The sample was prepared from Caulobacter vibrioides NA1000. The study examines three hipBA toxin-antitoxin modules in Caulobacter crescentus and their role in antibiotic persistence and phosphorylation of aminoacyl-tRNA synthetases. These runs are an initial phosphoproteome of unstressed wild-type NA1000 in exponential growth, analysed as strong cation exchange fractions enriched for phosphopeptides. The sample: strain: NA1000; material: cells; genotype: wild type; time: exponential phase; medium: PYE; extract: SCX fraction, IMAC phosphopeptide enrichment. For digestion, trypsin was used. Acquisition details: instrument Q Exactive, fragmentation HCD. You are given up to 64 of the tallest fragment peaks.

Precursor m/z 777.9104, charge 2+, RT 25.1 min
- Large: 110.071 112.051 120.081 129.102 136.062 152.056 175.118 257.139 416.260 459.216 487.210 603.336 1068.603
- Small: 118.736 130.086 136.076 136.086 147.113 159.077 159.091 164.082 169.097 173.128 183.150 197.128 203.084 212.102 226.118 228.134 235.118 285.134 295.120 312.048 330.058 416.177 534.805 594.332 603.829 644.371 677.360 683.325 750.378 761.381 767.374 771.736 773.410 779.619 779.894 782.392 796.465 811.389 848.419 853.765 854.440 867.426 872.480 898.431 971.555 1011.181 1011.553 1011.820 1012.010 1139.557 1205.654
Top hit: AMFHPVVEIDGIAR - 0.99
Elemental formula: C70H111N19O19S
Matched intensity: 65%
Bond coverage: 9 of 13
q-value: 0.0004
Taxon: Caulobacter vibrioides
Observed mass: 1553.806 Da
Ion assignments: y(10) at 1068.603 | imm H at 110.071 | b(4) at 487.210 | y(4) at 416.260 | a(4) at 459.216 | FH-CO internal at 257.139 | imm F at 120.081 | y(1) at 175.118 | y(11)++ at 603.336 | FH internal at 285.134 | y(11)-H2O++ at 594.332 | y(9) at 971.555 | y(8) at 872.480 | y(7) at 773.410 | b(10) at 1139.557 | b(2) at 203.084 | y(10)++ at 534.805 | MFH internal at 416.177 | HP internal at 235.118 | y(6) at 644.371 | y(11) at 1205.654 | PV internal at 197.128 | b(6) at 683.325 | b(7) at 782.392